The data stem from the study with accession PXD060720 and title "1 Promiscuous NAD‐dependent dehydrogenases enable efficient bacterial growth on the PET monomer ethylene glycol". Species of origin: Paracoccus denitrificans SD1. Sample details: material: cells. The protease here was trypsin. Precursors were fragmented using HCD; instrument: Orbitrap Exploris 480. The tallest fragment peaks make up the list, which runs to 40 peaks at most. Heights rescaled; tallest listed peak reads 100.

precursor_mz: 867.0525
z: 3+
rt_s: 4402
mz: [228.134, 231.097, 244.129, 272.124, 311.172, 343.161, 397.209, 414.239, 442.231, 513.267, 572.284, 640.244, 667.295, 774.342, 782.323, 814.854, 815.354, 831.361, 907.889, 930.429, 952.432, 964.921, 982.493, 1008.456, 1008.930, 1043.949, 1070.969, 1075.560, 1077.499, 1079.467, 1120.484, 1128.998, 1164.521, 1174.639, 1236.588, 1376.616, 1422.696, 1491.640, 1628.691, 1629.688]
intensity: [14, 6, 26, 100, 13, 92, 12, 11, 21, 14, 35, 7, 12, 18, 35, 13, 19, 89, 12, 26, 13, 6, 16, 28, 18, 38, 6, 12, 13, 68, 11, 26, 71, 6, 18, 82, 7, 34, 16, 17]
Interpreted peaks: [(572.28, "y4"), (774.34, "y6"), (831.36, "y7"), (930.43, "y8"), (1077.50, "y9"), (1164.52, "y10"), (1376.62, "y12"), (1491.64, "y13"), (1628.69, "y14"), (814.85, "y14++"), (907.89, "y15++"), (964.92, "y16++"), (1043.95, "y18++"), (1079.47, "y19++"), (1129.00, "y20++"), (272.12, "b3"), (343.16, "b4"), (442.23, "b5"), (513.27, "b6"), (1120.48, "y20-NH3++"), (244.13, "a3"), (228.13, "int GVA"), (815.35, "y14++ isotope"), (1629.69, "y14 isotope")]
Peptide call: DGVAVAASNWHDPDSFVGSDYSFR 0.99
PTMs: none
Share of listed intensity explained: 80%
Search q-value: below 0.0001
Source protein: histidine kinase (Pden_4764, A1BBD1)
Residues: 120-143
Species: Paracoccus denitrificans